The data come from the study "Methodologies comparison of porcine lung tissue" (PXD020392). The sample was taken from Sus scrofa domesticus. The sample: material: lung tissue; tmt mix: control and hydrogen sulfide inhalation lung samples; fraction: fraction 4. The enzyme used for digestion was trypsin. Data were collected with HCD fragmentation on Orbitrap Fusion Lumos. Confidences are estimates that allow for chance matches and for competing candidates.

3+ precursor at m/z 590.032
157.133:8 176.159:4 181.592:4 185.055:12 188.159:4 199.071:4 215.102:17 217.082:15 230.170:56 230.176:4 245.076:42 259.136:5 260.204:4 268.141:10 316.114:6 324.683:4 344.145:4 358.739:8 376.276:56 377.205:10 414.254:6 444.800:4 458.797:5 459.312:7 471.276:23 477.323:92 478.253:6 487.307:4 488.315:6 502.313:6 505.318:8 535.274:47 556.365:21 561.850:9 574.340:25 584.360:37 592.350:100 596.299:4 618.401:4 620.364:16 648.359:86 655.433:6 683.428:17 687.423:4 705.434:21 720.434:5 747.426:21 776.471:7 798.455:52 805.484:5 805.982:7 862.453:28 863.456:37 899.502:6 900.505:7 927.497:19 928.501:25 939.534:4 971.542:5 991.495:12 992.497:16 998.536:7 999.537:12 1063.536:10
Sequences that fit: {"(+229.16)-K(+229.16)ELSSFIEK(+229.16)": "likely, 80%", "(+229.16)-ITK(+229.16)DSFIEK(+229.16)": "unlikely, 10%"}
Another sequence also explains some of the peaks.
Marked peaks for the leading candidate: 376.276 = y_1 | 505.318 = y_2 | 618.401 = y_3 | 939.534 = y_6 | 358.739 = b_2²⁺ | 458.797 = b_4²⁺ | 502.313 = b_5²⁺ | 487.307 = y_2-H2O | 584.360 = parent-NH3³⁺ | 230.170 = whole tag
Another precursor seems to contribute: (+229.16)-M(+15.99)TGLVDEAIDTK(+229.16) [z=3] - 477.323 = y_2 | 478.253 = b_2 | 535.274 = b_3 | 592.350 = y_3 | 648.359 = b_4 | 705.434 = y_4 | 747.426 = b_5 | 776.471 = y_5 | 862.453 = b_6 | 991.495 = b_7